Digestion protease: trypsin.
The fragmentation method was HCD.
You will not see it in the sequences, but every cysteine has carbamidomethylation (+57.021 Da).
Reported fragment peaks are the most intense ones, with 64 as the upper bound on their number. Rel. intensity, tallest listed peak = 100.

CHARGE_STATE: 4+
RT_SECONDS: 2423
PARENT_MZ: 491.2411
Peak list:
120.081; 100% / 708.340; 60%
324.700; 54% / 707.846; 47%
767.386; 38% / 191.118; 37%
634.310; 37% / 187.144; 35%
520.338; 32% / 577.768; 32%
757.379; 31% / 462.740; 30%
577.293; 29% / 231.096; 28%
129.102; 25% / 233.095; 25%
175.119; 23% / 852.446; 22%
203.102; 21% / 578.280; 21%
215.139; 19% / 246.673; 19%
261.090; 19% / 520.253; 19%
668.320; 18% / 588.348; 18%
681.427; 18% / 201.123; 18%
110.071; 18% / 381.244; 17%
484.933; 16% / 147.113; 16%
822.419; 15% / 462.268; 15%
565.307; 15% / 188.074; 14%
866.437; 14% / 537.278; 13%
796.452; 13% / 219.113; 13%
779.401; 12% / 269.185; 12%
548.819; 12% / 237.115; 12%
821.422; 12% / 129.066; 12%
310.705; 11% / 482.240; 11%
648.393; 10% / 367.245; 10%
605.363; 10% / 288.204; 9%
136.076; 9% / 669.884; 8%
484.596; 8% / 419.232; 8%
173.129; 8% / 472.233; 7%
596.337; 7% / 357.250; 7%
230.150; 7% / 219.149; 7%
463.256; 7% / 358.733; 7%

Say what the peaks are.
- 175.12: y1 +R
- 462.74: y8 2+
- 520.25: y9 2+ +D
- 577.77: y10 2+ +D
- 634.31: y11 2+ +L
- 707.85: y12 2+ +F
- 472.23: y12 3+
- 757.38: y13 2+ +V
- 219.11: b2 +AF
- 191.12: a2
- 110.07: Imm-H
- 120.08: Imm-F

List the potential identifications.
AFTEVFLDDSHSPANRR
Confidence in the match: almost certain, 99%
Apparently also in the isolation window: LRLHQLMDLSSR, 3+, precursor 490.27. Ions: y4 462.27, b4 520.34, y5 577.29, b5 648.39, y6 708.34, y7 821.42